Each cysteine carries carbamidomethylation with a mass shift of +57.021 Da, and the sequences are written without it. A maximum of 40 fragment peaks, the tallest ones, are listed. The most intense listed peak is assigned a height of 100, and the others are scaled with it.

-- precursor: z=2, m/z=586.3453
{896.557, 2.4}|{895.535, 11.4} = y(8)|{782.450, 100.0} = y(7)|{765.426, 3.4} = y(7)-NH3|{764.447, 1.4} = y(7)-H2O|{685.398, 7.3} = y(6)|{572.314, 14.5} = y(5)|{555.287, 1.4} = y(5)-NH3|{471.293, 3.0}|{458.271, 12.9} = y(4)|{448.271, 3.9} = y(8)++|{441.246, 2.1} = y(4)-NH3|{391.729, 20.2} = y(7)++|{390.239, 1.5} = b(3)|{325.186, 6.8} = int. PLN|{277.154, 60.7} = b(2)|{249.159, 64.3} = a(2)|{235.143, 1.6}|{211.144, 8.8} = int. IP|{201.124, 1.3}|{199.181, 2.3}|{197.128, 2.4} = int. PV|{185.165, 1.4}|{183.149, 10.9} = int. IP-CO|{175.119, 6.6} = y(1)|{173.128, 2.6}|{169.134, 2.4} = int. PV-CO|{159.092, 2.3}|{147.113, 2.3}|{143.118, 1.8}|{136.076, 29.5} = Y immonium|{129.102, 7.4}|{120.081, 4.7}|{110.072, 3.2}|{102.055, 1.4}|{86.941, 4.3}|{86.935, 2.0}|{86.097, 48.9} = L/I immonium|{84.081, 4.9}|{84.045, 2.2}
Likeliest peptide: LYIPLNPVSR [99%]
PTMs: none; Formula: C55H90N14O14; Theoretical neutral mass: 1170.6761 Da; Share of listed intensity explained: 89%; Cleavages seen: 6 of 9; Measured neutral mass: 1170.676 Da

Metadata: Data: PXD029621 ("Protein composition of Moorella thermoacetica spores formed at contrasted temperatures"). Taxon: Moorella thermoacetica ATCC 39073. Recorded for this sample: strain: ATCC 39073; material: spores; treatment: sporulation at 55 °C; medium: meat liver agar; extract: total spore protein extract. The sample was digested using trypsin. Tandem mass spectra were obtained on Exactive Plus by means of HCD fragmentation.